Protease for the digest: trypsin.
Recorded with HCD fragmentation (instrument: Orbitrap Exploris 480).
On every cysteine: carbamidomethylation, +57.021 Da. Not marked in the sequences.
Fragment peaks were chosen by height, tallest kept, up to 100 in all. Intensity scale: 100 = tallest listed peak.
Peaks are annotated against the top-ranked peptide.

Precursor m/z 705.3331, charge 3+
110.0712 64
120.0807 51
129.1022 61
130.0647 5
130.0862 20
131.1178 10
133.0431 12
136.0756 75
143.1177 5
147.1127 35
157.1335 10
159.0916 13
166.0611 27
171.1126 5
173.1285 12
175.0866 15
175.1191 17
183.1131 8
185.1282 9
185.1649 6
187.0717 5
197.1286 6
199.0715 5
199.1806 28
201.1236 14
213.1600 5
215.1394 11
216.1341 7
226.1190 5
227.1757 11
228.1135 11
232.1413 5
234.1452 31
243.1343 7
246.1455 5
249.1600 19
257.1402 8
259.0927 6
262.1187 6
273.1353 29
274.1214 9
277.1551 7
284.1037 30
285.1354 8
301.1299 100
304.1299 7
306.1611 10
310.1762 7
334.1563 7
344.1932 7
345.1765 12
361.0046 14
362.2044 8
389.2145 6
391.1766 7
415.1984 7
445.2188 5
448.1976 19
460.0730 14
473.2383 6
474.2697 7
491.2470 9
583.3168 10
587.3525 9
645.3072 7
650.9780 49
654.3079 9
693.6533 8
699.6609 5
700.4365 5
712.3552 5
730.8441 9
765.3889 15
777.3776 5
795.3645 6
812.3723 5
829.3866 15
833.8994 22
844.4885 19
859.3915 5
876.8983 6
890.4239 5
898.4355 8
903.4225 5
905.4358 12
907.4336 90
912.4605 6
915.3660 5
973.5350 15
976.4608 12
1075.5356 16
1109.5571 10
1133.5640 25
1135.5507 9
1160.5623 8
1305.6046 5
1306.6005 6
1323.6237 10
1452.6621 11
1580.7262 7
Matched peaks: 110.0712 = imm(H); 120.0807 = imm(F); 129.1022 = y1-H2O; 130.0862 = y1-NH3; 136.0756 = imm(Y); 147.1127 = y1; 215.1394 = internal EL-CO; 216.1341 = y2-H2O; 234.1452 = y2; 243.1343 = internal EL; 249.1600 = internal LY-CO; 257.1402 = internal HF-CO; 259.0927 = internal EE; 262.1187 = internal FN; 273.1353 = a2; 277.1551 = internal LY; 285.1354 = internal HF; 301.1299 = b2; 344.1932 = y3-H2O; 345.1765 = y3-NH3; 362.2044 = y3; 448.1976 = b3; 473.2383 = y4-H2O; 491.2470 = y4; 583.3168 = y9 2+; 650.9780 = y15 3+; 654.3079 = y5; 699.6609 = p-NH3 3+; 712.3552 = y11 2+; 730.8441 = b11 2+; 812.3723 = b12 2+; 833.8994 = y13 2+; 876.8983 = b13 2+; 898.4355 = y14-H2O 2+; 907.4336 = y14 2+
Candidates:
  YHFNEEELRELYEQSK (confidence 0.99)
Mods: none | Chemical formula: C94H136N24O32 | Explained intensity: 56% | Bonds covered: 10 of 15 | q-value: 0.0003 | Residues whose order the peaks leave open: N4-E5, L8-L11